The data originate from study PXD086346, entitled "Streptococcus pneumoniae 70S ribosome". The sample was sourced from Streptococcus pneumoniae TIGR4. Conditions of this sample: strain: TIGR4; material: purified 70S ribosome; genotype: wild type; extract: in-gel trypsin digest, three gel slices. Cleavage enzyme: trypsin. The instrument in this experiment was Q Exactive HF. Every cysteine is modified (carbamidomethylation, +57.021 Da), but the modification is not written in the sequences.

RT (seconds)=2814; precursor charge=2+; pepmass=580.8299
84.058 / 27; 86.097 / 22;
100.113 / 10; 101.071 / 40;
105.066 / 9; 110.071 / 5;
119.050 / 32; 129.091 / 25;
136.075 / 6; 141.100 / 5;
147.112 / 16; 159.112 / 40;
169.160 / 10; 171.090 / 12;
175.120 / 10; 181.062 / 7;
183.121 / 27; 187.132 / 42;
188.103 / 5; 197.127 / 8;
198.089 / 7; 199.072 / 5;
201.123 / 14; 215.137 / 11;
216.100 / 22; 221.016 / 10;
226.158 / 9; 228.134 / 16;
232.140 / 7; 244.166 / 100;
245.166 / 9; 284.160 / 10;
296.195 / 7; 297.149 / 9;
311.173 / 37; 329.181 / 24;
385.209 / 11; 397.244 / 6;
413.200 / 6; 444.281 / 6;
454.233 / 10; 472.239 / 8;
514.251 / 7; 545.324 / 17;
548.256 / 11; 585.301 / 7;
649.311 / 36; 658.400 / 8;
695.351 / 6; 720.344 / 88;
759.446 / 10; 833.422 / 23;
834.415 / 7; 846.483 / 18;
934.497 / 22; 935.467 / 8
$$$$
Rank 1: VSQSTLTSIPK
ID confidence: 99%
Other possibilities: none
Modifications: none | Elemental formula: C50H89N13O18 | Calculated monoisotopic mass: 1159.6449 Da | Error: +0.3 ppm | Matched intensity: 29% | Bond coverage: 7 of 10 | Organism: Streptococcus pneumoniae
Ion assignments: imm. L/I at 86.097; imm. Q at 101.071; y_1 at 147.112; a_2 at 159.112; y_2 at 244.166; b_3-H2O at 297.149; y_4 at 444.281; y_5 at 545.324; y_6 at 658.400; y_7 at 759.446; y_8 at 846.483
Further peaks fit a co-eluting peptide: GAVTIATNMAGR [z=2] - b_3 at 228.134; y_2 at 232.140; b_4 at 329.181; y_5 at 548.256; y_8 at 833.422